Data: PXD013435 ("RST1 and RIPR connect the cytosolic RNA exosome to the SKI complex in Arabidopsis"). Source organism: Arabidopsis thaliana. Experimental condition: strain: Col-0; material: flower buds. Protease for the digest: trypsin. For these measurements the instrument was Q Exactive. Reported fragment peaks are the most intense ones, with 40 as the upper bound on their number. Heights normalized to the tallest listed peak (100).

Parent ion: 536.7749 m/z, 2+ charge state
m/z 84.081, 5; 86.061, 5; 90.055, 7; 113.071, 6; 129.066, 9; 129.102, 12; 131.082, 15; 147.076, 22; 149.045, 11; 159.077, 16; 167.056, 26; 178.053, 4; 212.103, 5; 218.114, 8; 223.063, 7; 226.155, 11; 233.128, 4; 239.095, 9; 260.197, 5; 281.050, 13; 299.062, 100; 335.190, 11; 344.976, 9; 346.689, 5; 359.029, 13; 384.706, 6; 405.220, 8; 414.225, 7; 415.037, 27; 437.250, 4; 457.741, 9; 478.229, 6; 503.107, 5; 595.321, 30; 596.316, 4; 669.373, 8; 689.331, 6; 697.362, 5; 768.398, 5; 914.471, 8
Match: GTPKPNPYAGA
How sure: very high, 99%
Alternative assignments: none
Mods: none | Theoretical neutral mass: 1071.5349 Da | Error: +0.3 ppm | Matched intensity: 32% | Bonds covered: 7 of 10 | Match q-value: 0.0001 | Source protein: L-ascorbate oxidase pectinesterase-like protein pollen-specific protein-like (SKS11, Q9LJF2) | Residues the ladder does not order: G1-T2, P3-K4, P5-N6
Interpreted peaks:
- 84.081: K-NH3 immonium
- 90.055: y(1)
- 129.066: y(2)-H2O
- 131.082: a(2)
- 147.076: y(2)
- 159.077: b(2)
- 218.114: y(3)
- 346.689: b(7)^2
- 437.250: internal-PKPN
- 457.741: y(9)^2
- 478.229: y(5)
- 595.321: b(6)
- 689.331: y(7)
- 914.471: y(9)